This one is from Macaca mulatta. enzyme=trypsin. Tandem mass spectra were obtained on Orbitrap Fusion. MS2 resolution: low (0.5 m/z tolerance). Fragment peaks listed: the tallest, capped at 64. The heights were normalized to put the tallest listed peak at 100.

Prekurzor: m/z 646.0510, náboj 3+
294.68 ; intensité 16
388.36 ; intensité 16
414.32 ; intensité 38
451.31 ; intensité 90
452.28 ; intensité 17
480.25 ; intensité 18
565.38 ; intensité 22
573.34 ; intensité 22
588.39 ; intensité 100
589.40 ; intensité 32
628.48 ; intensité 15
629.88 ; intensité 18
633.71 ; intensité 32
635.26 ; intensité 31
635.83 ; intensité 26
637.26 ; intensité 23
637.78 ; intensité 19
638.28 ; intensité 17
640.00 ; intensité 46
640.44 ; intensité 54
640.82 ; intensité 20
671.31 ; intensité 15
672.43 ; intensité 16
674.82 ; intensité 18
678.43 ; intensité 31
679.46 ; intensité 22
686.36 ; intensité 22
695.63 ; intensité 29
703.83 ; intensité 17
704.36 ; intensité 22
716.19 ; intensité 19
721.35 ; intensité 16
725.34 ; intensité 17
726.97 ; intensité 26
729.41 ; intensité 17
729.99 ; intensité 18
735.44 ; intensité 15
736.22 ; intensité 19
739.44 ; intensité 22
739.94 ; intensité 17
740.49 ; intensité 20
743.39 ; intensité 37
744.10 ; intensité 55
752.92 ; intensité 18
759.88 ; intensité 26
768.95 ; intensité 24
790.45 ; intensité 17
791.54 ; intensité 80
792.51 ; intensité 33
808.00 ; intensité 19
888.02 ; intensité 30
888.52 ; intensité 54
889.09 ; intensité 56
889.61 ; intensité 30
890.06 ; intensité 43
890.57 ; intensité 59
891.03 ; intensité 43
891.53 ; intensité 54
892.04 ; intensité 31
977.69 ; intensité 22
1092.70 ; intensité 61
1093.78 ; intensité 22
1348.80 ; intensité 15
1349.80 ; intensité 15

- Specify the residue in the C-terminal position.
  K (lysine).

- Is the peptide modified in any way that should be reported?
  Yes, a TMTpro tag on the N-terminus and a TMTpro tag on K10.

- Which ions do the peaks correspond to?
  451.31 = y1, 588.39 = y2, 294.68 = y2++, 480.25 = y5++, 573.34 = y6++, 629.88 = y7++, 686.36 = y8++, 759.88 = y9++, 565.38 = b2, 678.43 = b3, 791.54 = b4, 977.69 = b5, 1092.70 = b6, 1348.80 = b8, 674.82 = b8++, 743.39 = b9++, 640.44 = p-H2O+++, 452.28 = y1 isotope, 589.40 = y2 isotope, 792.51 = b4 isotope, 1093.78 = b6 isotope, 1349.80 = b8 isotope

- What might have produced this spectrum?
  (tmtpro)-LFLLWDQQHK(tmtpro) - high, 99%

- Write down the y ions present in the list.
  y1, y2, y5, y6, y7, y8 and y9.

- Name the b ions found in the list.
  b2, b3, b4, b5, b6, b8 and b9.

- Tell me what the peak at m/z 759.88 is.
  The signal at m/z 759.88 corresponds to y9++, namely the last 9 residues (FLLWDQQHK), charge 2+.